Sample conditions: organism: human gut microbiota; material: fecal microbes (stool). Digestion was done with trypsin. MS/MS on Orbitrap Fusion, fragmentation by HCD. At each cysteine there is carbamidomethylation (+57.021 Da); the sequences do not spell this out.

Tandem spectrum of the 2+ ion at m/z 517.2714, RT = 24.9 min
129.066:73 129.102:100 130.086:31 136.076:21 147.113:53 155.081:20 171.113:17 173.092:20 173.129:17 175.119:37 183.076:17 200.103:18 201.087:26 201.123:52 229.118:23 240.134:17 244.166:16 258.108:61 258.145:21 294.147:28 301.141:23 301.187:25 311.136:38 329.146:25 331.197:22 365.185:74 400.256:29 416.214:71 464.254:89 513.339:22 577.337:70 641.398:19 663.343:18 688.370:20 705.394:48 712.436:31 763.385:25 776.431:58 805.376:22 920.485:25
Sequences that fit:
#1 GAEAQIVAM[Oxidation]K, secure, 99%
Modifications: oxidation on M9
Elemental formula: C43H76N12O15S
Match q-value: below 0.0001
Residues the ladder does not order: G1-A2
Fragment ions: 129.10 -> y1-H2O+; 464.25 -> y4+; 365.19 -> y3+; 129.07 -> b2+; 577.34 -> y5+; 258.11 -> b3+; 776.43 -> y7+; 147.11 -> y1+; 705.39 -> y6+; 311.14 -> b4-H2O+; 130.09 -> y1-NH3+; 712.44 -> y7-CH4SO+; 400.26 -> y4-CH4SO+; 294.15 -> y2+; 201.09 -> int(AE); 301.19 -> y3-CH4SO+; 329.15 -> b4+; 513.34 -> y5-CH4SO+; 173.09 -> int(AE-CO); 688.37 -> y6-NH3+; 641.40 -> y6-CH4SO+; 200.10 -> int(AQ); 171.11 -> int(VA); 183.08 -> int(AE-H2O)